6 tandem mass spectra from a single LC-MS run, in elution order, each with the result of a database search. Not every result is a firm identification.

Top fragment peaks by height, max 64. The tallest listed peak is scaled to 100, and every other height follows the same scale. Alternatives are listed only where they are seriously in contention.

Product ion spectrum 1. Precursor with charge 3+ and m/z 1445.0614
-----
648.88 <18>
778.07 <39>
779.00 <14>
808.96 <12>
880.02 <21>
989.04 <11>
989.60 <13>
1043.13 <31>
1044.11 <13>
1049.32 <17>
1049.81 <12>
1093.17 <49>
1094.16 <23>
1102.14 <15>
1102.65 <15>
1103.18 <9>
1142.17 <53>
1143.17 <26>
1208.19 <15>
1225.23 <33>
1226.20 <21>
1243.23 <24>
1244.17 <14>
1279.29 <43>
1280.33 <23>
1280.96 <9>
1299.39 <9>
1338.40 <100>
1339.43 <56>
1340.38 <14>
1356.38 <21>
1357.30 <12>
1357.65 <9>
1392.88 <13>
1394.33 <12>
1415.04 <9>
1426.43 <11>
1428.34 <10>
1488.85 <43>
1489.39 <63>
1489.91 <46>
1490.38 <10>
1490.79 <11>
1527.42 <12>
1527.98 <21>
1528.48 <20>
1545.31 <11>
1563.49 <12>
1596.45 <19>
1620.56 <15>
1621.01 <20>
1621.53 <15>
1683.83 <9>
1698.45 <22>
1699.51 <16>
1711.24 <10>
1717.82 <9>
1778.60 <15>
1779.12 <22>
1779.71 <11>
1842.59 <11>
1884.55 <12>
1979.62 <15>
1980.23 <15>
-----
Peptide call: (+229.16)-SVYTEAYVTIPVGC(+57.02)TC(+57.02)VPEPEK(+229.16)DADSIN(+0.98)SSIDK(+229.16)
Reliability: fairly confident
Elemental formula: C180[13C]12H305N40[15N]3O65S2; Protein: Interleukin-17D (IL17D, Q8TAD2); Species: Homo sapiens
Marked peaks:
-----
648.88 <18> <?>
778.07 <39> <y5>
779.00 <14> <y5 13C>
808.96 <12> <b5>
880.02 <21> <b6>
989.04 <11> <?>
989.60 <13> <?>
1043.13 <31> <b7>
1044.11 <13> <b7 13C>
1049.32 <17> <?>
1049.81 <12> <?>
1093.17 <49> <y8>
1094.16 <23> <y8 13C>
1102.14 <15> <y16 2+>
1102.65 <15> <?>
1103.18 <9> <?>
1142.17 <53> <b8>
1143.17 <26> <b8 13C>
1208.19 <15> <y9>
1225.23 <33> <b9-H2O>
1226.20 <21> <b9-H2O 13C>
1243.23 <24> <b9>
1244.17 <14> <b9 13C>
1279.29 <43> <y10>
1280.33 <23> <y10 13C>
1280.96 <9> <?>
1299.39 <9> <?>
1338.40 <100> <b10-H2O>
1339.43 <56> <b10-H2O 13C>
1340.38 <14> <?>
1356.38 <21> <b10>
1357.30 <12> <b10 13C>
1357.65 <9> <?>
1392.88 <13> <?>
1394.33 <12> <y11>
1415.04 <9> <?>
1426.43 <11> <?>
1428.34 <10> <?>
1488.85 <43> <?>
1489.39 <63> <y23 2+>
1489.91 <46> <?>
1490.38 <10> <?>
1490.79 <11> <?>
1527.42 <12> <?>
1527.98 <21> <b23 2+>
1528.48 <20> <?>
1545.31 <11> <y24 2+>
1563.49 <12> <b24 2+>
1596.45 <19> <y25 2+>
1620.56 <15> <?>
1621.01 <20> <b25 2+>
1621.53 <15> <?>
1683.83 <9> <?>
1698.45 <22> <?>
1699.51 <16> <?>
1711.24 <10> <?>
1717.82 <9> <?>
1778.60 <15> <b28 2+>
1779.12 <22> <?>
1779.71 <11> <?>
1842.59 <11> <a15>
1884.55 <12> <?>
1979.62 <15> <b32 2+>
1980.23 <15> <?>
-----

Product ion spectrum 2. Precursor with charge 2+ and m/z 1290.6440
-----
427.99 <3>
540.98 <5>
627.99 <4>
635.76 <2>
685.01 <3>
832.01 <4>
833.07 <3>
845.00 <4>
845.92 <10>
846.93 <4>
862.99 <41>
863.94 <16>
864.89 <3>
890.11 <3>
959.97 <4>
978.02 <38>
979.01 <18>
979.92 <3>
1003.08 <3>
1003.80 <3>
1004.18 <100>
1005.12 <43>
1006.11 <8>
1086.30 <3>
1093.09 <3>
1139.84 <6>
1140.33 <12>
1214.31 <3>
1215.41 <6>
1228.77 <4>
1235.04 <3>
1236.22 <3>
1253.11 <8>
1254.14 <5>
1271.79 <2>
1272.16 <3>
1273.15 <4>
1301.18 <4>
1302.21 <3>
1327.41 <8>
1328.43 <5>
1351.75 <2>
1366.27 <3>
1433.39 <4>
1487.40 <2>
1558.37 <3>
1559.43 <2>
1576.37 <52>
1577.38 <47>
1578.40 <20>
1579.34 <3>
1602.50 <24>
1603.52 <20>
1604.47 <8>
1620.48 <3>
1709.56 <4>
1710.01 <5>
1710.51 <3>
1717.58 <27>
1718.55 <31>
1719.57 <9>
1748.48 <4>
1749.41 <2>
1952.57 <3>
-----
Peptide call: (+229.16)-VVISGFGDPLIC(+57.02)DN(+0.98)QVSTGDTR
Reliability: fairly confident
Lower-ranked matches: (+229.16)-VVISGFGDPLIC(+57.02)DNQ(+0.98)VSTGDTR (doubtful)
Same sequence; the site is what is uncertain.
Elemental formula: C107[13C]4H179N28[15N]O39S; Protein: Agrin (AGRN, O00468); Species: Homo sapiens
Marked peaks (best match):
-----
427.99 <3> <b2>
540.98 <5> <b3>
627.99 <4> <b4>
635.76 <2> <?>
685.01 <3> <b5>
832.01 <4> <?>
833.07 <3> <?>
845.00 <4> <y8-H2O>
845.92 <10> <y15 2+ or y8-NH3>
846.93 <4> <?>
862.99 <41> <y8>
863.94 <16> <y8 13C>
864.89 <3> <?>
890.11 <3> <?>
959.97 <4> <?>
978.02 <38> <y9>
979.01 <18> <y9 13C>
979.92 <3> <?>
1003.08 <3> <?>
1003.80 <3> <?>
1004.18 <100> <b8>
1005.12 <43> <b8 13C>
1006.11 <8> <?>
1086.30 <3> <?>
1093.09 <3> <y10>
1139.84 <6> <?>
1140.33 <12> <?>
1214.31 <3> <b10>
1215.41 <6> <?>
1228.77 <4> <?>
1235.04 <3> <?>
1236.22 <3> <y11-NH3>
1253.11 <8> <y11>
1254.14 <5> <y11 13C>
1271.79 <2> <?>
1272.16 <3> <?>
1273.15 <4> <?>
1301.18 <4> <?>
1302.21 <3> <?>
1327.41 <8> <b11>
1328.43 <5> <b11 13C>
1351.75 <2> <?>
1366.27 <3> <y12>
1433.39 <4> <?>
1487.40 <2> <b12>
1558.37 <3> <y14-H2O>
1559.43 <2> <?>
1576.37 <52> <y14>
1577.38 <47> <y14 13C>
1578.40 <20> <?>
1579.34 <3> <?>
1602.50 <24> <b13>
1603.52 <20> <b13 13C>
1604.47 <8> <?>
1620.48 <3> <?>
1709.56 <4> <?>
1710.01 <5> <?>
1710.51 <3> <?>
1717.58 <27> <b14>
1718.55 <31> <b14 13C>
1719.57 <9> <?>
1748.48 <4> <y16>
1749.41 <2> <y16 13C>
1952.57 <3> <y18>
-----

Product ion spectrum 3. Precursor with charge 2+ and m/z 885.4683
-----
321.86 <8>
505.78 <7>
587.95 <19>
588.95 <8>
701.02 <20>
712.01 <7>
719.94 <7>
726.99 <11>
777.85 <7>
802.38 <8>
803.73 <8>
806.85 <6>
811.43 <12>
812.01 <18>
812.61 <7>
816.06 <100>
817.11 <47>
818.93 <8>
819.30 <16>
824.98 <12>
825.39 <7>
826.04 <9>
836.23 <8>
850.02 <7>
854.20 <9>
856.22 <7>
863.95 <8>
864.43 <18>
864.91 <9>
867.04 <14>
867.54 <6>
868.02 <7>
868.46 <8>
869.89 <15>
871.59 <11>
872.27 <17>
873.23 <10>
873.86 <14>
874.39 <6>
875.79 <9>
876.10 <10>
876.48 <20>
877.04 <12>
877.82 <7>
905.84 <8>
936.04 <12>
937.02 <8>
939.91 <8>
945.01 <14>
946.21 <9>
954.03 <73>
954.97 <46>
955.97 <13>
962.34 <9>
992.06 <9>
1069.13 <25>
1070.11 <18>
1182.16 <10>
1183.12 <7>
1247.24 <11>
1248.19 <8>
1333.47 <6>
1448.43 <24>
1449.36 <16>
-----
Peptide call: (+229.16)-ASSIIDELFQDRF
Reliability: fairly confident
Elemental formula: C77[13C]4H125N18[15N]O25; Protein: Clusterin (CLU, P10909); Species: Homo sapiens
Marked peaks:
-----
321.86 <8> <y2>
505.78 <7> <?>
587.95 <19> <b4>
588.95 <8> <b4 13C>
701.02 <20> <b5>
712.01 <7> <y5>
719.94 <7> <?>
726.99 <11> <?>
777.85 <7> <?>
802.38 <8> <?>
803.73 <8> <?>
806.85 <6> <?>
811.43 <12> <?>
812.01 <18> <?>
812.61 <7> <?>
816.06 <100> <b6>
817.11 <47> <b6 13C>
818.93 <8> <?>
819.30 <16> <?>
824.98 <12> <y6>
825.39 <7> <?>
826.04 <9> <?>
836.23 <8> <?>
850.02 <7> <?>
854.20 <9> <?>
856.22 <7> <?>
863.95 <8> <?>
864.43 <18> <?>
864.91 <9> <?>
867.04 <14> <?>
867.54 <6> <?>
868.02 <7> <?>
868.46 <8> <?>
869.89 <15> <?>
871.59 <11> <?>
872.27 <17> <?>
873.23 <10> <?>
873.86 <14> <?>
874.39 <6> <?>
875.79 <9> <?>
876.10 <10> <prec-H2O 2+>
876.48 <20> <?>
877.04 <12> <?>
877.82 <7> <?>
905.84 <8> <?>
936.04 <12> <y7-H2O>
937.02 <8> <?>
939.91 <8> <?>
945.01 <14> <?>
946.21 <9> <?>
954.03 <73> <y7>
954.97 <46> <y7 13C>
955.97 <13> <?>
962.34 <9> <?>
992.06 <9> <?>
1069.13 <25> <y8>
1070.11 <18> <y8 13C>
1182.16 <10> <y9>
1183.12 <7> <y9 13C>
1247.24 <11> <?>
1248.19 <8> <?>
1333.47 <6> <b10>
1448.43 <24> <b11>
1449.36 <16> <b11 13C>
-----

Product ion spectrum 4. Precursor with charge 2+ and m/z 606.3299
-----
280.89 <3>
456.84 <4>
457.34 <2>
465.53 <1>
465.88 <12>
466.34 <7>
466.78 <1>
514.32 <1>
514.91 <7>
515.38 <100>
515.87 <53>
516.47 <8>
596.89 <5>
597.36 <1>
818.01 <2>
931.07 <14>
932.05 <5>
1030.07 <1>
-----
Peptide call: (+229.16)-EGPFGTLVY
Reliability: leaning
Marked peaks:
-----
280.89 <3> <y2>
456.84 <4> <?>
457.34 <2> <?>
465.53 <1> <?>
465.88 <12> <?>
466.34 <7> <?>
466.78 <1> <?>
514.32 <1> <?>
514.91 <7> <?>
515.38 <100> <?>
515.87 <53> <?>
516.47 <8> <?>
596.89 <5> <prec-H2O 2+>
597.36 <1> <?>
818.01 <2> <?>
931.07 <14> <b7>
932.05 <5> <b7 13C>
1030.07 <1> <?>
-----

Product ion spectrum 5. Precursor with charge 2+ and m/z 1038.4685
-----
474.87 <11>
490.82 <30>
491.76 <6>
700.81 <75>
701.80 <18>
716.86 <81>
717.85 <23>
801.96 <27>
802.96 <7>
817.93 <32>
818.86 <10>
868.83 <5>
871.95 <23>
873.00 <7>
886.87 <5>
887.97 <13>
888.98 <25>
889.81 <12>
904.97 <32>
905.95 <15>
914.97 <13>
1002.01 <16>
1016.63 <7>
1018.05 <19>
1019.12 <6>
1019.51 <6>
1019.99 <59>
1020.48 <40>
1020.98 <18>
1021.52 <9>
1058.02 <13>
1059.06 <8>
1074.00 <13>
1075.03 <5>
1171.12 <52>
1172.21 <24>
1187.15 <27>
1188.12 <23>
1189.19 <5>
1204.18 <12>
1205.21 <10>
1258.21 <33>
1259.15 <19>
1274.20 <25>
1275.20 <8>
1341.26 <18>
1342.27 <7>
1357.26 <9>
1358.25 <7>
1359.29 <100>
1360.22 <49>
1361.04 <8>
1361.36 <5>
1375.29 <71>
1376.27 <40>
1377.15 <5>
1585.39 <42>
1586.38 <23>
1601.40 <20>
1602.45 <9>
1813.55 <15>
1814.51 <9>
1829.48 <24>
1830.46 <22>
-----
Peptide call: (+229.16)-NDYSYWLSTPEPM(+15.99)PM
Reliability: doubtful
Lower-ranked matches: (+229.16)-NDYSYWLSTPEPMPM(+15.99) (doubtful); (+229.16)-NDYSYWLSTPEP(+15.99)MPM (doubtful); (+229.16)-NDYSYWLSTP(+15.99)EPMPM (doubtful)
Same sequence; the site is what is uncertain.
Marked peaks (best match):
-----
474.87 <11> <?>
490.82 <30> <y4>
491.76 <6> <y4 13C>
700.81 <75> <?>
701.80 <18> <?>
716.86 <81> <y6>
717.85 <23> <y6 13C>
801.96 <27> <?>
802.96 <7> <?>
817.93 <32> <y7>
818.86 <10> <y7 13C>
868.83 <5> <?>
871.95 <23> <b5>
873.00 <7> <b5 13C>
886.87 <5> <y8-H2O>
887.97 <13> <?>
888.98 <25> <?>
889.81 <12> <?>
904.97 <32> <y8>
905.95 <15> <y8 13C>
914.97 <13> <?>
1002.01 <16> <?>
1016.63 <7> <?>
1018.05 <19> <y9>
1019.12 <6> <y9 13C>
1019.51 <6> <?>
1019.99 <59> <?>
1020.48 <40> <?>
1020.98 <18> <?>
1021.52 <9> <?>
1058.02 <13> <b6>
1059.06 <8> <b6 13C>
1074.00 <13> <?>
1075.03 <5> <?>
1171.12 <52> <b7>
1172.21 <24> <b7 13C>
1187.15 <27> <?>
1188.12 <23> <?>
1189.19 <5> <?>
1204.18 <12> <y10>
1205.21 <10> <y10 13C>
1258.21 <33> <b8>
1259.15 <19> <b8 13C>
1274.20 <25> <?>
1275.20 <8> <?>
1341.26 <18> <b9-H2O>
1342.27 <7> <?>
1357.26 <9> <?>
1358.25 <7> <?>
1359.29 <100> <b9>
1360.22 <49> <b9 13C>
1361.04 <8> <?>
1361.36 <5> <?>
1375.29 <71> <?>
1376.27 <40> <?>
1377.15 <5> <?>
1585.39 <42> <b11>
1586.38 <23> <b11 13C>
1601.40 <20> <?>
1602.45 <9> <?>
1813.55 <15> <?>
1814.51 <9> <?>
1829.48 <24> <b13>
1830.46 <22> <b13 13C>
-----

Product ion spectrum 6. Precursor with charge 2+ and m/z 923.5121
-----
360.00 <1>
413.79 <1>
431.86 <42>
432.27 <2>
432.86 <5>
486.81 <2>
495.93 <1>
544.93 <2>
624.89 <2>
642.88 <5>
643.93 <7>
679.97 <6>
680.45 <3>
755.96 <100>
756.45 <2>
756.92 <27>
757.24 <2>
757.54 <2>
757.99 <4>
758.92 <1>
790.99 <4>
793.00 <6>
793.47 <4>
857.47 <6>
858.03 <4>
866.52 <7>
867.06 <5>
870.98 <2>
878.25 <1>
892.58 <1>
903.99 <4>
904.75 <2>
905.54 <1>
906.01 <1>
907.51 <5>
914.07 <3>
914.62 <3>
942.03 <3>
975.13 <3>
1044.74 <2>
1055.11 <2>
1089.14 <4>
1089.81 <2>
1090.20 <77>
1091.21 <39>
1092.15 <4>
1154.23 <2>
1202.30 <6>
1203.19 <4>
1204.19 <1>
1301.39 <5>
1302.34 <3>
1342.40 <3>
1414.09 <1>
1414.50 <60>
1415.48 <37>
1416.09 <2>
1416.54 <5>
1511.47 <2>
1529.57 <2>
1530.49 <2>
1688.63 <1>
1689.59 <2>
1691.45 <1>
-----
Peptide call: (+229.16)-SDLVFLADLRPEEI
Reliability: confident
Elemental formula: C81[13C]4H137N18[15N]O26; Protein: Carbohydrate sulfotransferase 14 (CHST14, Q8NCH0); Species: Homo sapiens
Marked peaks:
-----
360.00 <1> <?>
413.79 <1> <?>
431.86 <42> <b2>
432.27 <2> <?>
432.86 <5> <?>
486.81 <2> <y4>
495.93 <1> <?>
544.93 <2> <?>
624.89 <2> <?>
642.88 <5> <y5>
643.93 <7> <b4>
679.97 <6> <?>
680.45 <3> <?>
755.96 <100> <y6>
756.45 <2> <?>
756.92 <27> <?>
757.24 <2> <?>
757.54 <2> <?>
757.99 <4> <?>
758.92 <1> <?>
790.99 <4> <b5>
793.00 <6> <?>
793.47 <4> <?>
857.47 <6> <?>
858.03 <4> <?>
866.52 <7> <?>
867.06 <5> <?>
870.98 <2> <?>
878.25 <1> <?>
892.58 <1> <?>
903.99 <4> <?>
904.75 <2> <?>
905.54 <1> <?>
906.01 <1> <?>
907.51 <5> <?>
914.07 <3> <prec-H2O 2+>
914.62 <3> <?>
942.03 <3> <y8>
975.13 <3> <b7>
1044.74 <2> <?>
1055.11 <2> <?>
1089.14 <4> <?>
1089.81 <2> <?>
1090.20 <77> <b8>
1091.21 <39> <b8 13C>
1092.15 <4> <?>
1154.23 <2> <?>
1202.30 <6> <y10>
1203.19 <4> <?>
1204.19 <1> <?>
1301.39 <5> <y11>
1302.34 <3> <y11 13C>
1342.40 <3> <b10-NH3>
1414.09 <1> <?>
1414.50 <60> <y12>
1415.48 <37> <y12 13C>
1416.09 <2> <?>
1416.54 <5> <?>
1511.47 <2> <?>
1529.57 <2> <?>
1530.49 <2> <?>
1688.63 <1> <?>
1689.59 <2> <?>
1691.45 <1> <?>
-----

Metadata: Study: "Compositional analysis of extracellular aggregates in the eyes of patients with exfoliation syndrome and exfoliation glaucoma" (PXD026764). Material from Homo sapiens was analysed. Lens capsule and aqueous humor from cataract surgery patients with exfoliation syndrome or exfoliation glaucoma were compared with cataract controls using TMT proteomics. The aim was to define the composition of exfoliation material and find biomarkers. Experimental condition: material: lens capsule; fraction: 23% acetonitrile elution step. The proteins had been digested by trypsin. The instrument in this experiment was Orbitrap Fusion; ions were fragmented by CID. Low-resolution MS/MS; allow 0.5 m/z on fragment masses.